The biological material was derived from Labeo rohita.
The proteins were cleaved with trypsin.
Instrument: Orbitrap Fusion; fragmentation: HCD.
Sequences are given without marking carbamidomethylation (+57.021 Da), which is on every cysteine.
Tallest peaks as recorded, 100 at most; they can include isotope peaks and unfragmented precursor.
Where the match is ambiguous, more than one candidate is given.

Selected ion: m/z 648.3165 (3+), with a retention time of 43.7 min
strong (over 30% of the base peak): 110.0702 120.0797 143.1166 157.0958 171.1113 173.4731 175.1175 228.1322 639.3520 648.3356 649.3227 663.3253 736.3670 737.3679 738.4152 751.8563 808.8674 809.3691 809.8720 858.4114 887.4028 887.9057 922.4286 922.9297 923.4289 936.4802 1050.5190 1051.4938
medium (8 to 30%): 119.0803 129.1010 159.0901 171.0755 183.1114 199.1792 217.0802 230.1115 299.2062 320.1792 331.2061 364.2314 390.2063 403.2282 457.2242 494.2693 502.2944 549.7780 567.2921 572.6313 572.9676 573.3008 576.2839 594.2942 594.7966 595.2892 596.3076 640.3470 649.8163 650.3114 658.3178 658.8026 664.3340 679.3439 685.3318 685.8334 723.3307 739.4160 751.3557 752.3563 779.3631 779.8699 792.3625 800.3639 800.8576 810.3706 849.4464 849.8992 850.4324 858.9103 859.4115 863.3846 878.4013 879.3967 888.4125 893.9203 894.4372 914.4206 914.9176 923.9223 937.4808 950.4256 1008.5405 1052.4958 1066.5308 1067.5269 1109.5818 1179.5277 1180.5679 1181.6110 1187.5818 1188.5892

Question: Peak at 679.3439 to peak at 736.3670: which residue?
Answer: Taking the difference yields 57.0231, in agreement with glycine (G), residue mass 57.0215.

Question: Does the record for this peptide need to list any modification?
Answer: None.

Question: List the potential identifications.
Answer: VGAVDADQHNSLGGQYGVR
Estimated confidence: near certain, 99%
Close rivals: none

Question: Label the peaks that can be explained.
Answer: 175.12 (y1) | 331.21 (y3) | 494.27 (y4) | 679.34 (y6) | 736.37 (y7) | 849.45 (y8) | 936.48 (y9) | 1050.52 (y10) | 1187.58 (y11) | 594.29 (y11++) | 658.32 (y12++) | 751.36 (y14++) | 808.87 (y15++) | 893.92 (y17++) | 922.43 (y18++) | 157.10 (b2) | 228.13 (b3) | 129.10 (a2) | 143.12 (internal AV-CO) | 171.11 (internal AV) | 110.07 (imm. H) | 594.80 (y11++ iso1) | 737.37 (y7 iso1) | 751.86 (y14++ iso1) | 752.36 (y14++ iso2) | 809.37 (y15++ iso1) | 809.87 (y15++ iso2) | 810.37 (y15++ iso3) | 922.93 (y18++ iso1) | 923.43 (y18++ iso2) | 923.92 (y18++ iso3) | 937.48 (y9 iso1) | 1188.59 (y11 iso1)

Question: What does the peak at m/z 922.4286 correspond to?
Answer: The ion observed at m/z 922.4286 is y18++. It represents the last 18 residues (GAVDADQHNSLGGQYGVR), charge 2+.